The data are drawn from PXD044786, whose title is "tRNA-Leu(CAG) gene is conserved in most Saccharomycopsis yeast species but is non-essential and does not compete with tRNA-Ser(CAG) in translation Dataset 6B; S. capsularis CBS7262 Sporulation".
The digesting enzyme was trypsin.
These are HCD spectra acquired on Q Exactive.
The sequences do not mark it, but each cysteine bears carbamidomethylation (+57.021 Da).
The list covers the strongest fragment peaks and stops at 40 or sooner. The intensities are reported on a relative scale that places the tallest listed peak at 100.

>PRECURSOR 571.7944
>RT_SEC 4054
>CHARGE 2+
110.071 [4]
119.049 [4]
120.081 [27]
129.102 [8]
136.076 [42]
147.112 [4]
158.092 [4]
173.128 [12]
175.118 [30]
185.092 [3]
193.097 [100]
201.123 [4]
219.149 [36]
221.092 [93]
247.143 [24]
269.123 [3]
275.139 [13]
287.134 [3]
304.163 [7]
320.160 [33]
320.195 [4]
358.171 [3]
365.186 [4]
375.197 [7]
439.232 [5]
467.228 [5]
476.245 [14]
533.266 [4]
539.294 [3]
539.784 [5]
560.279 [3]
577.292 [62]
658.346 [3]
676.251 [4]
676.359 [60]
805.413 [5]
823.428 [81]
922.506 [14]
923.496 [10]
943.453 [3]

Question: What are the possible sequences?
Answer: {"GYVFVTTAER": 0.99}

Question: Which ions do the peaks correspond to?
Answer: 175.118 (y1 +R), 304.163 (y2 +E), 375.197 (y3 +A), 476.245 (y4 +T), 577.292 (y5 +T), 676.359 (y6 +V), 823.428 (y7 +F), 221.092 (b2 +GY), 320.160 (b3 +V), 467.228 (b4 +F), 158.092 (y1-NH3), 287.134 (y2-NH3), 358.171 (y3-NH3), 658.346 (y6-H2O), 805.413 (y7-H2O), 193.097 (a2), 439.232 (a4), 173.128 (internal VT-CO), 201.123 (internal VT), 219.149 (internal VF-CO), 247.143 (internal VF), 120.081 (Imm-F), 136.076 (Imm-Y)